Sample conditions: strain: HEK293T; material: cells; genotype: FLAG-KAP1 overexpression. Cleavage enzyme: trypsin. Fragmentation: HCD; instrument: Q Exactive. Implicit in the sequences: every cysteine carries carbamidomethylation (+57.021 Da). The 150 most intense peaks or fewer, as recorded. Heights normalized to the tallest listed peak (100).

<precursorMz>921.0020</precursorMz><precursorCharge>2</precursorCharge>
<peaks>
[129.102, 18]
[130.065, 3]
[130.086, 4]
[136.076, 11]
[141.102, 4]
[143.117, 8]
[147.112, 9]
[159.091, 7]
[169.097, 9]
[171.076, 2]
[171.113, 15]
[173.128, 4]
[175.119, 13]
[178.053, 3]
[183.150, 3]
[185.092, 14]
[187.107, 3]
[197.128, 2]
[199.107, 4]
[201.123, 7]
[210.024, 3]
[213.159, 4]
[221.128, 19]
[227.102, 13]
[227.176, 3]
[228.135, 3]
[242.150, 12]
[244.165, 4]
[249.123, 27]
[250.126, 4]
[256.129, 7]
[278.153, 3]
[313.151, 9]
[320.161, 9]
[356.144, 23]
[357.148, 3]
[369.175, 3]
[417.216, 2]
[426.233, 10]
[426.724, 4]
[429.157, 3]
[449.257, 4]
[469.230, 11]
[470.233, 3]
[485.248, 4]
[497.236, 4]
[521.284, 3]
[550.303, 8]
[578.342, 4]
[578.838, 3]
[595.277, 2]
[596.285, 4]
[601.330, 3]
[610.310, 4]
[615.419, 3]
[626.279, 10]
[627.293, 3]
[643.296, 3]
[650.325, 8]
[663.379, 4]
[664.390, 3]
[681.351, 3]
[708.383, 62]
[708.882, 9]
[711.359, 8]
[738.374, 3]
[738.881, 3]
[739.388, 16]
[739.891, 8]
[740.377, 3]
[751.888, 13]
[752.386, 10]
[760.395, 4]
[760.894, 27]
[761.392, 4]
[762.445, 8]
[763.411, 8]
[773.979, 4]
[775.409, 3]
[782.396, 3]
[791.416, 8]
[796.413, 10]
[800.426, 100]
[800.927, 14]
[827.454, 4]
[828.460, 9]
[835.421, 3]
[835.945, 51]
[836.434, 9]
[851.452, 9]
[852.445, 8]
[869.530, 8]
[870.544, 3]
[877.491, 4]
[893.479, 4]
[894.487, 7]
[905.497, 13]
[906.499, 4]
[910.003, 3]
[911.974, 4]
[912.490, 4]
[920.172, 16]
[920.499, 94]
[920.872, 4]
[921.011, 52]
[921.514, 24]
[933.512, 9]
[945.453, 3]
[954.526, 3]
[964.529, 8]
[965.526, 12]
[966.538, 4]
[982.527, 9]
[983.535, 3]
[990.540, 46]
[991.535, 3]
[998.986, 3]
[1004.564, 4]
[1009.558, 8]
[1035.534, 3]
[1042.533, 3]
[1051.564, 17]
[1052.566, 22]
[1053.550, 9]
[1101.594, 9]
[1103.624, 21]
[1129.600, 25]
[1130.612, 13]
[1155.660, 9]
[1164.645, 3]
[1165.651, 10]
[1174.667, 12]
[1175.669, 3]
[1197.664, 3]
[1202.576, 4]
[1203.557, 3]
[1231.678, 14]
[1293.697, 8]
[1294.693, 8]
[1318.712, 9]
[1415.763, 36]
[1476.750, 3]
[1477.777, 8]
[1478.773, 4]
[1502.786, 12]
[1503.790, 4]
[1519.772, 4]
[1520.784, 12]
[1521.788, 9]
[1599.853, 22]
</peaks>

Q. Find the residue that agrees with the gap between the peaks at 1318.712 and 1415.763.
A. With a residue mass of 97.053, proline (P) matches the gap of 97.051.

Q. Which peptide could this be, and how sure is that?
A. AVAPSPSGAIGGLLEQFAR
Match probability: 99%

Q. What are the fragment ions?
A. 175.119 -> y1; 521.284 -> y4; 650.325 -> y5; 763.411 -> y6; 933.512 -> y8; 990.540 -> y9; 1103.624 -> y10; 1174.667 -> y11; 1231.678 -> y12; 1318.712 -> y13; 1415.763 -> y14; 708.383 -> y14++; 1502.786 -> y15; 751.888 -> y15++; 1599.853 -> y16; 800.426 -> y16++; 835.945 -> y17++; 171.113 -> b2; 242.150 -> b3; 426.233 -> b5; 610.310 -> b7; 738.374 -> b9; 851.452 -> b10; 791.416 -> y16-H2O++; 143.117 -> a2; 912.490 -> precursor-NH3++; 141.102 -> int AP-CO; 169.097 -> int AP; 185.092 -> int PS; 227.176 -> int LL; 228.135 -> int IGG; 256.129 -> int APS; 313.151 -> int PSGA; 369.175 -> int PSPS; 497.236 -> int PSPSGA; 708.882 -> y14++ isotope; 752.386 -> y15++ isotope; 800.927 -> y16++ isotope; 991.535 -> y9 isotope; 1175.669 -> y11 isotope; 1503.790 -> y15 isotope